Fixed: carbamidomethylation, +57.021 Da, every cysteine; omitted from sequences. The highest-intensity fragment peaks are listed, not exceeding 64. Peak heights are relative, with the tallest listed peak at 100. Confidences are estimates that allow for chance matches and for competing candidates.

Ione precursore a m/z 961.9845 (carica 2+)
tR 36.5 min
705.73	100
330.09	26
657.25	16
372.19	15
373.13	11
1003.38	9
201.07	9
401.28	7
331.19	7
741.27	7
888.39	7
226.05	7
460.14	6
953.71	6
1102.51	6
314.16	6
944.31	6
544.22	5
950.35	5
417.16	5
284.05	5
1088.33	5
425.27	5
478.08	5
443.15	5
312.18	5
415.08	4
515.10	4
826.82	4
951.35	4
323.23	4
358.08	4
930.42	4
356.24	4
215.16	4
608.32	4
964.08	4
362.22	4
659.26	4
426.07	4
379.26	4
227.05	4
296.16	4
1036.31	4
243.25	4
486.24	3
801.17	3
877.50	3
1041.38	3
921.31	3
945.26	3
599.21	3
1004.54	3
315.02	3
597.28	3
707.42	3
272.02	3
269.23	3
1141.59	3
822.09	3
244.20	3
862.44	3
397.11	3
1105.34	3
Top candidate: EAEIAPPQHYQIEIER
Conf.: 0.99
Alternatives: none found
Calculated monoisotopic mass: 1921.9534 Da; Mass error: +0.5 ppm; Intensity explained: 43%; Bonds covered: 9 of 15
Explained peaks:
y11 2+	705.73
b3	330.09
y10 2+	657.25
b2	201.07
y8 2+	544.22
y7	950.35
y3	417.16
b4	443.15
a4	415.08
y5	659.26
a5	486.24

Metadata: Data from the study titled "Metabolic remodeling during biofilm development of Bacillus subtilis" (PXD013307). The sample derives from Bacillus subtilis subsp. subtilis NCIB 3610 = ATCC 6051 = DSM 10. Sample details: strain: NCIB 3610; material: pellicle biofilm cells; time: 28 h. Protease for the digest: trypsin. The peptide ions were fragmented by HCD. Expect fragment mass errors of up to 0.5 m/z.